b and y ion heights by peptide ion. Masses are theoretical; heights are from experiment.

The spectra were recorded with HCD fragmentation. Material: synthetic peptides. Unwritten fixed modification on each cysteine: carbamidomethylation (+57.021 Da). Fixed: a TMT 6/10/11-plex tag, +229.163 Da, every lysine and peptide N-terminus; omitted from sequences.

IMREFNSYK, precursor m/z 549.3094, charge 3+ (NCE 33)
'315.7016','24' <b3 2+>
'343.2543','16' <b1>
'376.2757','100' <y1>
'380.2229','11' <b4 2+>
'453.7571','5' <b5 2+>
'474.2948','16' <b2>
'510.7785','24' <b6 2+>
'539.3391','57' <y2>
'554.2946','16' <b7 2+>
'626.3711','51' <y3>
'635.8262','8' <b8 2+>
'652.3370','22' <y8 2+>
'740.4140','27' <y4>
'887.4824','11' <y5>
'1016.5250','8' <y6>

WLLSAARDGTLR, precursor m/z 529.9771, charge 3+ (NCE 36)
'175.1190','51' <y1>
'288.2030','3' <y2>
'389.2507','2' <y3>
'394.7223','1' <y7 2+>
'430.2408','2' <y8 2+>
'446.2722','37' <y4>
'473.7569','2' <y9 2+>
'514.3162','8' <b7 2+>
'529.3336','100' <b2>
'561.2991','21' <y5>
'571.8296','20' <b8 2+>
'586.8409','17' <y11 2+>
'600.3403','5' <b9 2+>
'642.4177','19' <b3>
'650.8642','29' <b10 2+>
'707.4062','22' <b11 2+>
'717.4002','42' <y6>
'729.4497','17' <b4>
'800.4868','10' <b5>
'871.5239','6' <b6>
'946.5065','2' <y9>
'1300.7211','1' <b10>

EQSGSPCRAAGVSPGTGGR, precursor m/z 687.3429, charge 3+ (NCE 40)
'175.1190','39' <y1>
'232.1404','3' <y2>
'272.6455','9' <y6 2+>
'289.1619','9' <y3>
'316.1616','6' <y7 2+>
'359.2128','37' <b1>
'390.2096','6' <y4>
'447.2310','13' <y5>
'487.2714','19' <b2>
'543.2941','6' <y12 2+>
'544.2838','50' <y6>
'566.2744','22' <b8 2+>
'574.3034','12' <b3>
'601.7929','5' <b9 2+>
'623.3094','6' <y13 2+>
'631.3249','70' <b4>
'637.3115','6' <b10 2+>
'665.8222','21' <b11 2+>
'671.8359','16' <y14 2+>
'715.3519','28' <y15 2+>
'718.3569','100' <b5>
'730.3842','14' <y8>
'743.8626','19' <y16 2+>
'758.8724','33' <b13 2+>
'787.4057','63' <y9>
'835.9095','17' <b15 2+>
'851.4079','41' <y18 2+>
'858.4428','45' <y10>
'886.4333','8' <b16 2+>
'914.9441','8' <b17 2+>
'929.4799','58' <y11>
'943.4548','25' <b18 2+>
'975.4403','10' <b7>
'1131.5414','3' <b8>
'1330.6371','5' <b11>
'1342.6644','3' <y14>

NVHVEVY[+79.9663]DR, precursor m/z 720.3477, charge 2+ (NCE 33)
'175.1190','100' <y1>
'290.1459','6' <y2>
'340.2081','3' <b4 2+>
'344.2131','56' <b1>
'404.7294','16' <b5 2+>
'443.2816','68' <b2>
'454.2636','11' <b6 2+>
'499.2106','3' <y7 2+>
'533.1755','14' <y3>
'575.7784','12' <b7 2+>
'580.3405','45' <b3>
'632.2440','39' <y4>
'633.2919','14' <b8 2+>
'679.4089','42' <b4>
'761.2866','16' <y5>
'808.4515','37' <b5>
'860.3550','30' <y6>
'907.5199','14' <b6>
'997.4139','53' <y7>
'1096.4823','21' <y8>
'1150.5496','5' <b7>
'1265.5765','39' <b8>

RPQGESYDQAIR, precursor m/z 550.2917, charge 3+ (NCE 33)
'175.1190','30' <y1>
'193.6393','3' <b1 2+>
'288.2030','1' <y2>
'306.1950','1' <b3 2+>
'334.7057','1' <b4 2+>
'359.2401','5' <y3>
'383.1981','1' <y6 2+>
'386.2713','2' <b1>
'399.2270','9' <b5 2+>
'442.7430','6' <b6 2+>
'483.3241','5' <b2>
'487.2987','45' <y4>
'524.2747','6' <b7 2+>
'581.7881','100' <b8 2+>
'602.3256','15' <y5>
'632.3018','4' <y11 2+>
'645.8174','44' <b9 2+>
'681.3360','43' <b10 2+>
'737.8781','9' <b11 2+>
'765.3890','9' <y6>
'852.4210','17' <y7>
'981.4636','2' <y8>
'1038.4851','5' <y9>
'1162.5690','1' <b8>
'1263.5964','3' <y11>
'1361.6647','3' <b10>

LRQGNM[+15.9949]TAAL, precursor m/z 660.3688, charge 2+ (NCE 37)
'132.1019','40' <y1>
'203.1390','60' <y2>
'274.1761','7' <y3>
'343.2543','13' <b1>
'399.7428','27' <b5 2+>
'473.2605','31' <b6 2+>
'499.3554','11' <b2>
'523.7844','82' <b7 2+>
'559.3029','100' <b8 2+>
'594.8215','51' <b9 2+>
'627.4139','2' <b3>
'684.4354','4' <b4>
'798.4783','9' <b5>
'945.5137','2' <b6>
'1117.5985','2' <b8>

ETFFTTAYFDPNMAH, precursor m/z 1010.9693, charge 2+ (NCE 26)
'156.0768','63' <y1>
'227.1139','26' <y2>
'358.1544','9' <y3>
'359.2128','7' <b1>
'460.2605','4' <b2>
'472.1973','3' <y4>
'569.2501','100' <y5>
'607.3289','6' <b3>
'684.2770','11' <y6>
'754.3973','8' <b4>
'831.3454','7' <y7>
'855.4450','8' <b5>
'956.4927','7' <b6>
'994.4088','6' <y8>
'1027.5298','20' <b7>
'1065.4458','2' <y9>
'1166.4935','2' <y10>
'1190.5931','17' <b8>
'1267.5413','2' <y11>
'1337.6615','12' <b9>
'1414.6096','3' <y12>
'1452.6885','70' <b10>
'1663.7842','3' <b12>
'1794.8246','2' <b13>
'1865.8617','5' <b14>